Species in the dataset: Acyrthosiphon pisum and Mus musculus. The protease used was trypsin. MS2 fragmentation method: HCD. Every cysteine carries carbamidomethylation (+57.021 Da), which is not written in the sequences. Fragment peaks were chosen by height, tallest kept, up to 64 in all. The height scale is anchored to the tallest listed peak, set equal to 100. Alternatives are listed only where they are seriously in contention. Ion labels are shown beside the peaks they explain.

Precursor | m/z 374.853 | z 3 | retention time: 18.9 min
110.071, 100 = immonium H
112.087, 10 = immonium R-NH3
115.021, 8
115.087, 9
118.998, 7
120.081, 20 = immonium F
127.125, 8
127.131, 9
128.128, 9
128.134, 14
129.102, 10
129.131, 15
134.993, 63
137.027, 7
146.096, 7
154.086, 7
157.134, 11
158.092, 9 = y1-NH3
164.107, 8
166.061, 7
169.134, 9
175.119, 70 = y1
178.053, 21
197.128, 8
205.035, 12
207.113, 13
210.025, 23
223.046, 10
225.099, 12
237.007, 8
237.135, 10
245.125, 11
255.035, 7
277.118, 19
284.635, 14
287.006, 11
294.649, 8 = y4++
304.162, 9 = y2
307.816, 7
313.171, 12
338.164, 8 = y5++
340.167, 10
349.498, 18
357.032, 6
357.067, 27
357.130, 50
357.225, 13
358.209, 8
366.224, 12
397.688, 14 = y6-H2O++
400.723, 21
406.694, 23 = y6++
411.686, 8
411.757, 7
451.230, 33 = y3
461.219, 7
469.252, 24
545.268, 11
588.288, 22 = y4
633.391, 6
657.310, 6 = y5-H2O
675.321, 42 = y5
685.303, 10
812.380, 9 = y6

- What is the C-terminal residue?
  R (arginine).

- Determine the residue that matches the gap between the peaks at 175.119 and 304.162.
  Spacing 129.043 -> glutamate (E), residue mass 129.043.

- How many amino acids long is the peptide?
  9 residues in total.

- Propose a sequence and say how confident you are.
  NPVHSHFER
Certainty: 99%